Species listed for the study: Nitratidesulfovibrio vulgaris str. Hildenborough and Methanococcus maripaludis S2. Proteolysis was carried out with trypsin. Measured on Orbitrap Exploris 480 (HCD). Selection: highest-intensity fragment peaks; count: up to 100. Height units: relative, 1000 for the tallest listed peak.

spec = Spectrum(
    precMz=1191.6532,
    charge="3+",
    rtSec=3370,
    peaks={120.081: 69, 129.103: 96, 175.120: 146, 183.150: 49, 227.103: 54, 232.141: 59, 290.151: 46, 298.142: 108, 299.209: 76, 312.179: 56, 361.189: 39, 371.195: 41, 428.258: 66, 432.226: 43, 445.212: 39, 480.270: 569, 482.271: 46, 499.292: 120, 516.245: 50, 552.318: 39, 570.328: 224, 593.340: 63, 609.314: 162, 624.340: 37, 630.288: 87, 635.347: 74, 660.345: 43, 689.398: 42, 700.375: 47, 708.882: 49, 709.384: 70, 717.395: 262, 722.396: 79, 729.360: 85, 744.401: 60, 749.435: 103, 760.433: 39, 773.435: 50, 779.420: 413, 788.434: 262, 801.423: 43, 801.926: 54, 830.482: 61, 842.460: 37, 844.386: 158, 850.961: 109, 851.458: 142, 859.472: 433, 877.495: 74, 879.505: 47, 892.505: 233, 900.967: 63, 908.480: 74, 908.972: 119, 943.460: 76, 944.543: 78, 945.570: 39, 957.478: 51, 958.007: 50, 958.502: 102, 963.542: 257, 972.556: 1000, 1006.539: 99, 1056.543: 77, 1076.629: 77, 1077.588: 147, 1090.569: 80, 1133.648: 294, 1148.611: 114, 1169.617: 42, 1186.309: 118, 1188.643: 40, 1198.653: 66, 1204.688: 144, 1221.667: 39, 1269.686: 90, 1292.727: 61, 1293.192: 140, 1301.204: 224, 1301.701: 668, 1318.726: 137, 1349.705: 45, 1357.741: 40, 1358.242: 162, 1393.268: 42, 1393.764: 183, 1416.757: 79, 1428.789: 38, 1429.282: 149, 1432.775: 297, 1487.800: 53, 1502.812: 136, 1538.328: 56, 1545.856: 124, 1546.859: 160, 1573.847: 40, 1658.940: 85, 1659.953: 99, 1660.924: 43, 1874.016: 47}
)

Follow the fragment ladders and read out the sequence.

Precursor at m/z 1191.6532 and 3+, hence neutral mass 3571.938 Da.

Stepping through the y ions from the C-terminus, beginning from water plus a proton (19.018):
y1 175.120: +156.102 = R
y2 312.179: +137.059 = H
y4 480.270: +168.091 = possibly A + P
y5 609.314: +129.044 = E
y6 722.396: +113.082 = L/I
y7 779.420: +57.024 = G
y8 892.505: +113.085 = L/I
y9 963.542: +71.037 = A
y10 1076.629: +113.087 = L/I
y11 1133.648: +57.019 = G
y12 1204.688: +71.040 = A
y13 1318.726: +114.038 = N
y14 1432.775: +114.049 = N
y15 1545.856: +113.081 = L/I
y16 1658.940: +113.084 = L/I
Subtract the last y ion from the whole peptide (MH+): 1914.01 = a gap, left open

The b-ion series, read from the N-terminus, with a start of 1.007 (one proton):
b ion 299.209: +298.202 = a gap, left open
b ion 428.258: +129.049 = E
b ion 499.292: +71.034 = A
b ion 570.328: +71.036 = A
b ion 717.395: +147.067 = F
b ion 788.434: +71.039 = A
b ion 859.472: +71.038 = A
b ion 972.556: +113.084 = L/I
b ion 1198.653: +226.097 = possibly E + P
b ion 1269.686: +71.033 = A
b ion 1416.757: +147.071 = F
b ion 1487.800: +71.043 = A

Given the precursor mass, the b ion at 1487.800 and the y ion at 1658.940 break bonds that are 427.21 apart: a gap, left open

So far the sequence reads [298.202]EAAFAAL[226.097]AFA[427.21]LLNNAGLALGLE[168.091]HR, with masses in place of the unread parts. L = Leu or Ile.

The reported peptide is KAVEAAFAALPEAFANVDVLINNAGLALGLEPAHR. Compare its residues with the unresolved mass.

KAV weighs 298.200, for the gap of 298.202.
PE weighs 226.095, for the gap of 226.097.
NVDV weighs 427.207, for the gap of 427.21.
PA weighs 168.090, for the gap of 168.091.
The peptide's calculated mass is 3571.915 Da.

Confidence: confident, 99%
Fragment assignments:
mz,ion
120.081,imm(F)
175.120,y1
227.103,internal PE
290.151,internal AAF
298.142,internal PEA
299.209,b3
312.179,y2
361.189,internal AAFA
371.195,internal AVEA
428.258,b4
432.226,internal FANV
445.212,internal PEAF
480.270,y4
482.271,y9++
499.292,b5
516.245,internal PEAFA
552.318,b6-H2O
570.328,b6
609.314,y5
630.288,internal PEAFAN
635.347,b13++
689.398,a7
700.375,b7-NH3
708.882,b14++
709.384,b14++ isotope
717.395,b7
722.396,y6
744.401,b15++
773.435,y15++
779.420,y7
788.434,b8
801.423,b16++
801.926,b16++ isotope
850.961,b17++
851.458,b17++ isotope
859.472,b9
879.505,y17++
892.505,y8
908.480,b18++
958.007,b19++
958.502,b19++ isotope
963.542,y9
972.556,b10
1076.629,y10
1133.648,y11
1198.653,b12
1204.688,y12
1269.686,b13
1301.204,y25++
1301.701,y13-NH3
1318.726,y13
1357.741,y26++
1393.268,y27++
1416.757,b14
1428.789,y28++
1432.775,y14
1487.800,b15
1538.328,b31-H2O++
1545.856,y15
1546.859,y15 isotope
1658.940,y16
1659.953,y16 isotope